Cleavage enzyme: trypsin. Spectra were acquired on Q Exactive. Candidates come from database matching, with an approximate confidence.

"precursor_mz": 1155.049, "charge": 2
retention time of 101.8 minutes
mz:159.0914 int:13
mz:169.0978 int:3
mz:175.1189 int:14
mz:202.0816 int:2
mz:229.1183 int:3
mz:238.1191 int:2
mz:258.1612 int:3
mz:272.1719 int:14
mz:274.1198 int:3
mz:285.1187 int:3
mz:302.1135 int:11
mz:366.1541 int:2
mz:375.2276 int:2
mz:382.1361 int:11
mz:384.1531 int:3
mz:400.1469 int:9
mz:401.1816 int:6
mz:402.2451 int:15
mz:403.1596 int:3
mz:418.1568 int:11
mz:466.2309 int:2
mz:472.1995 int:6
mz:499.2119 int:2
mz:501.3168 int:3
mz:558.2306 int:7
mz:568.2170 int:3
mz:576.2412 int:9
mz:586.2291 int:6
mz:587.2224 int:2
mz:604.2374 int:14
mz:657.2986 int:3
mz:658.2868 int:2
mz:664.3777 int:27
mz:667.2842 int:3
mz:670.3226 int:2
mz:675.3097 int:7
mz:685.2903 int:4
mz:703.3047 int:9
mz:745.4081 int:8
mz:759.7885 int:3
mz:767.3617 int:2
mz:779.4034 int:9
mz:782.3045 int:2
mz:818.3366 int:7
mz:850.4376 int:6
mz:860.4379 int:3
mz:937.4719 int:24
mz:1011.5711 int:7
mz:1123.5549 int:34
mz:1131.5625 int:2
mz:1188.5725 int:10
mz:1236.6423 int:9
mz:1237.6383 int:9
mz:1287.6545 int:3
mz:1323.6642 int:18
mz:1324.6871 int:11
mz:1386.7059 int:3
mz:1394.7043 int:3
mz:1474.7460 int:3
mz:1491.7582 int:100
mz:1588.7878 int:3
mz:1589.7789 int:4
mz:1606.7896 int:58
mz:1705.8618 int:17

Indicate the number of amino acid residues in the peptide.
The peptide is 21 residues long.

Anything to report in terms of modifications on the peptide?
Negative.

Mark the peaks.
{"y(1)+": 175.1189, "y(3)+": 402.2451, "y(4)+": 501.3168, "y(5)+": 664.3777, "y(6)+": 779.4034, "y(7)+": 850.4376, "y(8)+": 937.4719, "y(9)+": 1123.5549, "y(10)+": 1236.6423, "y(11)+": 1323.6642, "y(12)+": 1394.7043, "y(13)+": 1491.7582, "y(14)+": 1606.7896, "y(15)+": 1705.8618, "b(3)+": 202.0816, "b(5)+": 418.1568, "b(6)+": 604.2374, "b(7)+": 703.3047, "b(8)+": 818.3366, "y(13)-NH3+": 1474.7460, "y(14)-H2O+": 1588.7878, "y(14)-NH3+": 1589.7789, "b(4)-H2O+": 285.1187, "b(5)-H2O+": 400.1469, "b(6)-H2O+": 586.2291, "b(7)-H2O+": 685.2903, "a(6)+": 576.2412, "a(7)+": 675.3097, "internal-PA": 169.0978, "internal-WS": 274.1198, "internal-DW": 302.1135, "internal-DWV": 401.1816, "internal-TDW": 403.1596, "imm W": 159.0914, "y(10)+ M+1": 1237.6383}

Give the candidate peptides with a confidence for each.
GGSTDWVDPASLWSADYVNIR
Assignment confidence: 0.99
Next best: none found